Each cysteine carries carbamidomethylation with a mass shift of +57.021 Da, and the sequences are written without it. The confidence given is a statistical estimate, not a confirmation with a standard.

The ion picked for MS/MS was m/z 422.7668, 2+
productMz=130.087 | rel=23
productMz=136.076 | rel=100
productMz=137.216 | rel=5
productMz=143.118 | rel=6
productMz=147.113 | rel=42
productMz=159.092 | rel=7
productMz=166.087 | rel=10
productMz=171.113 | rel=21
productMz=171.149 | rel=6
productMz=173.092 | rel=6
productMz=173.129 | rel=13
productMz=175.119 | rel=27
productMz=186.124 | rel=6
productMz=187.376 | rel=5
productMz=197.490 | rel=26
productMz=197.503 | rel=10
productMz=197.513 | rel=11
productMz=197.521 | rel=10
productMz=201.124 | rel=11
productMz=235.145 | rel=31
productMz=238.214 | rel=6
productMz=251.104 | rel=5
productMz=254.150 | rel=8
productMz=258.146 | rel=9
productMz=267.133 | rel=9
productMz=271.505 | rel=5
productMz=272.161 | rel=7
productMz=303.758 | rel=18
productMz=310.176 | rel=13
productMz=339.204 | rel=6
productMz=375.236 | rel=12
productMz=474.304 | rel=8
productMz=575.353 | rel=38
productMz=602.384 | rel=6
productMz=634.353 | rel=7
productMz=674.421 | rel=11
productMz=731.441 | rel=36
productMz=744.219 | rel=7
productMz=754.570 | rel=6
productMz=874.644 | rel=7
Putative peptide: LGVTVLSR [50%]; alternatively IGVTVLSR [50%]
I/L variants: identical fragment masses.
Precursor neutral mass: 843.519 Da
Matched peaks, assuming the first:
575.353  y5
731.441  y7
175.119  y1
171.113  b2
375.236  y3
674.421  y6
258.146  internal GVT
474.304  y4
143.118  a2

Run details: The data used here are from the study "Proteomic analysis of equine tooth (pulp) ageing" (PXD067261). This sample is of Equus caballus origin. Conditions of this sample: material: dental pulp of cheek tooth; extract: guanidine hydrochloride extract. The proteins had been digested by trypsin. Analysis was carried out on Q Exactive HF.